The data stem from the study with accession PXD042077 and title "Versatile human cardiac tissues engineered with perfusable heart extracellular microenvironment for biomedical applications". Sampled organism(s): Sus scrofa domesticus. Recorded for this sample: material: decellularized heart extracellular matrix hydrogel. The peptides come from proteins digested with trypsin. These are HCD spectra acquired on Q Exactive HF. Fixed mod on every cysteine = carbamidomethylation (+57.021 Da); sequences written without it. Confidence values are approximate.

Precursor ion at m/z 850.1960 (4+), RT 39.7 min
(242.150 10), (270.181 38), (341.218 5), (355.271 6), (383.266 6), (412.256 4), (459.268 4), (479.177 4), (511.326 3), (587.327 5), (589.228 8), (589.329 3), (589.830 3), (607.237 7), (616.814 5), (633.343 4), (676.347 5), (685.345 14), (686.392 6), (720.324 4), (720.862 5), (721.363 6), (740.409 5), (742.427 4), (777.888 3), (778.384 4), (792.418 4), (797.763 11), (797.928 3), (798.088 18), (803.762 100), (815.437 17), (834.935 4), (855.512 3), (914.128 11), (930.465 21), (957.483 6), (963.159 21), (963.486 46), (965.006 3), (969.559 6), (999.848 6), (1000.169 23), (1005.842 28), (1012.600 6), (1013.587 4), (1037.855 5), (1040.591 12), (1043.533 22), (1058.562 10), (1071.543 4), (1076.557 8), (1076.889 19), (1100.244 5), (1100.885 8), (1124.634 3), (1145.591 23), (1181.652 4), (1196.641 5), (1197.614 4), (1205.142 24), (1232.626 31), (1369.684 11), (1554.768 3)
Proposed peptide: VAVIQFSEDPRVEFLLNAHSSKDEVQNAVR (confidence 99%)
Calculated monoisotopic mass: 3396.7426 Da
Precursor error: +3.6 ppm
Observed mass: 3396.755 Da
Peak assignments: 242.15: IQ internal; 270.18: b3; 341.22: VIQ internal; 355.27: a4; 383.27: b4; 412.26: AVIQ internal; 459.27: y4; 479.18: FSED internal; 511.33: b5; 587.33: y5; 616.81: y11 2+; 676.35: y12-H2O 2+; 685.35: y12 2+; 686.39: y6; 720.86: y13 2+; 721.36: y13 2+ 13C; 742.43: PRVEFL internal; 777.89: y14 2+; 778.38: y14 2+ 13C; 803.76: y21 3+; 815.44: y7; 914.13: y24 3+; 930.47: y8; 963.16: y25 3+; 963.49: y25 3+ 13C; 1005.84: y26 3+; 1043.53: y27 3+; 1058.56: y9; 1076.56: y28 3+; 1076.89: y28 3+ 13C; 1100.24: y29 3+; 1145.59: y10; 1205.14: y21 2+; 1232.63: y11; 1369.68: y12; 1554.77: y14